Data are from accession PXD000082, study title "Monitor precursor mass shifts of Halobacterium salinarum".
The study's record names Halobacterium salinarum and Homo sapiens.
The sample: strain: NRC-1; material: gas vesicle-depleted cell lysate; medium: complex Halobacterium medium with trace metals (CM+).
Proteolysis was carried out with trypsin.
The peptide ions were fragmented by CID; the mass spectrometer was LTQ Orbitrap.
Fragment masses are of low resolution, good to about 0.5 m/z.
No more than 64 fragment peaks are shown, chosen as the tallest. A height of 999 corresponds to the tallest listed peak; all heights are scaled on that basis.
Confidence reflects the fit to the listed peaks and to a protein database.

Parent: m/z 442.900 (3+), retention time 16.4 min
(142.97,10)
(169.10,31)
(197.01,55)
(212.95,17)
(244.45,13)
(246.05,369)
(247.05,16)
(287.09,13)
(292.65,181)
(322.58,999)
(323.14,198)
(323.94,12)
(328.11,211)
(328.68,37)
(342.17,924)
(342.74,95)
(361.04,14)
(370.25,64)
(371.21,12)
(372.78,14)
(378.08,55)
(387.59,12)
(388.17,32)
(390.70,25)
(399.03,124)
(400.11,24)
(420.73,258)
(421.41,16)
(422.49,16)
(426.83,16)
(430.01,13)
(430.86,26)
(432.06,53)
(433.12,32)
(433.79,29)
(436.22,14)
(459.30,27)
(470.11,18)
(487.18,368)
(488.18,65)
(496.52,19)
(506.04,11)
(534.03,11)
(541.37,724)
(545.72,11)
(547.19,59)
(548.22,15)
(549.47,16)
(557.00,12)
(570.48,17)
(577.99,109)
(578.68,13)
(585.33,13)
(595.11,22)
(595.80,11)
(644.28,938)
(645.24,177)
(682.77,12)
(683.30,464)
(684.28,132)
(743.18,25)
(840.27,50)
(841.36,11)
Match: HIHVPVPDADAR, very high
Modifications: none
Intensity explained: 80%
Taxon: Halobacterium salinarum
Peak labels: 246.05 y2 | 292.65 b5++ | 322.58 y6++ | 342.17 b6++ | 388.17 b3 | 390.70 b7++ | 420.73 y8++ | 432.06 y4 | 487.18 b4 | 488.18 b4 isotope | 541.37 b10++ | 547.19 y5 | 548.22 y5 isotope | 595.11 y11++ | 644.28 y6 | 645.24 y6 isotope | 683.30 b6 | 684.28 b6 isotope | 743.18 y7 | 840.27 y8 | 841.36 y8 isotope